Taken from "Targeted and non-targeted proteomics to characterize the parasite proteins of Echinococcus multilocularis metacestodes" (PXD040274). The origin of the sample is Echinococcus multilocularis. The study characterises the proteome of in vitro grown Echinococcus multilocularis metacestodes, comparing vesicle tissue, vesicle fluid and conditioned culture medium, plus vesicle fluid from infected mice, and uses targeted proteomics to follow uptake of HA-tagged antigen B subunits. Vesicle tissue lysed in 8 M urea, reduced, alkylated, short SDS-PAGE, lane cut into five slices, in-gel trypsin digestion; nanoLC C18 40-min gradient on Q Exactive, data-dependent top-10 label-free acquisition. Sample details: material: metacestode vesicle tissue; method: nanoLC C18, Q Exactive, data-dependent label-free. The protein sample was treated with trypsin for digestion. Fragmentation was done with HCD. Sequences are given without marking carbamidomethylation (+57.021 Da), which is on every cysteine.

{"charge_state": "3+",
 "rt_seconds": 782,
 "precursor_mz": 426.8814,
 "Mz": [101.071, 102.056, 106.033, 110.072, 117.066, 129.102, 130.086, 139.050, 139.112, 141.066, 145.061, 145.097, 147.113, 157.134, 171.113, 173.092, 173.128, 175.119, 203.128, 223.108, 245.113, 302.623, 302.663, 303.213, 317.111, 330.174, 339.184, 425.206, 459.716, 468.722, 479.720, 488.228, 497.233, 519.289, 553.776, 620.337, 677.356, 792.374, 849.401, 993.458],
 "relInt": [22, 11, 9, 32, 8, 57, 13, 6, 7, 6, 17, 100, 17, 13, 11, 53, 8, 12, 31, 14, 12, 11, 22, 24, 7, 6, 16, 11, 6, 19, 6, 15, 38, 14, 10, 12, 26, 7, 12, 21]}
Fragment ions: 147.113 y(1)+, 303.213 y(2)+, 519.289 y(4)+, 620.337 y(5)+, 677.356 y(6)+, 339.184 y(6)++, 792.374 y(7)+, 849.401 y(8)+, 425.206 y(8)++, 468.722 y(9)++, 993.458 y(10)+, 497.233 y(10)++, 553.776 y(11)++, 173.092 b(2)+, 129.102 y(1)-H2O+, 130.086 y(1)-NH3+, 330.174 y(6)-H2O++, 459.716 y(9)-H2O++, 488.228 y(10)-H2O++, 145.097 a(2)+, 117.066 GS-CO internal, 145.061 GS internal, 171.113 IG internal, 317.111 GSGD internal
Candidate: TAIGSGDGTTDRK - 0.99
Modifications: none
Chemical formula: C50H87N17O22
Calculated monoisotopic mass: 1277.6212 Da
Error: +0.9 ppm
Share of listed intensity explained: 70%
Backbone bonds with an ion: 10 of 12
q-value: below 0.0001
From protein: Delta-aminolevulinic acid dehydratase (EmuJ_000471300, A0A068XYG4)
Precursor neutral mass: 1277.622 Da
Stretches of unproven order: T1-A2, T10-D11